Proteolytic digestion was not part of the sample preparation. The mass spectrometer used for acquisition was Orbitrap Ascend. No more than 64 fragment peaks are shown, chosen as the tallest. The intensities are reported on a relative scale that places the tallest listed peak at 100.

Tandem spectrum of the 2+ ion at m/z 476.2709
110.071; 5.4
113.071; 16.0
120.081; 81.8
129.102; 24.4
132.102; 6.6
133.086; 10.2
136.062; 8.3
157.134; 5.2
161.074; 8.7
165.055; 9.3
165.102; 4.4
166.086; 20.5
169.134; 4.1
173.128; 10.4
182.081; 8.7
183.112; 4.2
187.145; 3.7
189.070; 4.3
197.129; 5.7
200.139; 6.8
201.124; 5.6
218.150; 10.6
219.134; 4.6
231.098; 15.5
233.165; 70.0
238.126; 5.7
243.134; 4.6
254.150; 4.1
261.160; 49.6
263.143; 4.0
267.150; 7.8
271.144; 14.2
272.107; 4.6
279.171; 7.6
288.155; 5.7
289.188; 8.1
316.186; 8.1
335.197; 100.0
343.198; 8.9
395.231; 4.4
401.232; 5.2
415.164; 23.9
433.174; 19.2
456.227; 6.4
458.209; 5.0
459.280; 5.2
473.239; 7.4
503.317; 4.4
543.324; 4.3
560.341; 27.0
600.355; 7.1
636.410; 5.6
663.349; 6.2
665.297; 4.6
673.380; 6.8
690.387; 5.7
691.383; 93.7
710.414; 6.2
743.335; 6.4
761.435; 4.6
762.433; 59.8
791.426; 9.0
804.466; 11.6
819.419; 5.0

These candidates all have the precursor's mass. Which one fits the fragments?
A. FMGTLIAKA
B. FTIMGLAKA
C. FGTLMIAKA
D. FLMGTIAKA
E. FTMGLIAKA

Answer: D, FLMGTIAKA.

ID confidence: very strong
Explained peaks:
691.38 → y7
120.08 → immonium F
233.17 → a2
261.16 → b2
560.34 → y6
804.47 → y8
218.15 → y2
343.20 → int. GTIA
161.07 → int. MG-CO
289.19 → y3
200.14 → y2-H2O
663.35 → b6
201.12 → y2-NH3
503.32 → y5
189.07 → int. MG